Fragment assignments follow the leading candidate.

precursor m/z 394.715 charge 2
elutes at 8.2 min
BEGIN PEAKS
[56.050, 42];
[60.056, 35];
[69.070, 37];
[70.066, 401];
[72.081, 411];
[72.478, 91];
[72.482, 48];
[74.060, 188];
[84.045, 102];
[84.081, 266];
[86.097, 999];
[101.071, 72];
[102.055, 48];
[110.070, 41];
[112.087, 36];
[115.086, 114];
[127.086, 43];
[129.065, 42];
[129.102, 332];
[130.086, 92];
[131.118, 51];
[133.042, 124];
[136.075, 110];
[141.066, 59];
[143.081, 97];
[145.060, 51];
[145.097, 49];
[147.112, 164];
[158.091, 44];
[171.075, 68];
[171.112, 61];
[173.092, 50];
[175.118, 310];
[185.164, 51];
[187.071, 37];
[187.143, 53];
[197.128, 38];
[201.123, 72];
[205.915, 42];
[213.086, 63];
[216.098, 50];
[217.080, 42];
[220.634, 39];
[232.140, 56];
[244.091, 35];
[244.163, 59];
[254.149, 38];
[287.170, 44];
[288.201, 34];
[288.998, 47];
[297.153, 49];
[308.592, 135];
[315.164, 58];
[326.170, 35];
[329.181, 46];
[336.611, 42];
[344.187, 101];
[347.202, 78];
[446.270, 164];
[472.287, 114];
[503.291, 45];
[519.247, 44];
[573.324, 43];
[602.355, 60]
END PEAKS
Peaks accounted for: 72.081 is Imm-V, 74.060 is Imm-T, 112.087 is Imm-R-NH3, 158.091 is y1-NH3+, 175.118 is y1+, 187.071 is b2+, 216.098 is a3+, 244.091 is b3+, 347.202 is y3+, 446.270 is y4+, 602.355 is y6+
Rank 1: ADGVVTAR
Conf.: probable
Chemical formula: C32H57N11O12; Explained intensity: 22%; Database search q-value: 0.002; From protein: Uncharacterized protein (NITMOv2_1027, A0A0K2G931); Species: Nitrospira moscoviensis; Observed mass: 787.415 Da; Order not shown by the fragments: A1-D2, T6-A7

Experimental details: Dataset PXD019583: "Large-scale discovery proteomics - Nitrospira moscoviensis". Source organism: Nitrospira moscoviensis. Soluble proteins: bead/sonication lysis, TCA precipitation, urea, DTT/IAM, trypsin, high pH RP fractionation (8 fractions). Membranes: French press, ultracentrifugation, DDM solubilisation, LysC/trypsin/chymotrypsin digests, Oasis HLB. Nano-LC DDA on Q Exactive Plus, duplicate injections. Sample conditions: run type: fraction series; strain: M-1; genome: NZ_CP011801.1; material: cells; medium: NOB mineral salts medium with nitrite; setting: membrane bioreactor, steady state; extract: soluble protein fraction, high pH reversed-phase fractionated; fraction: high pH fraction 1. The digesting enzyme was trypsin.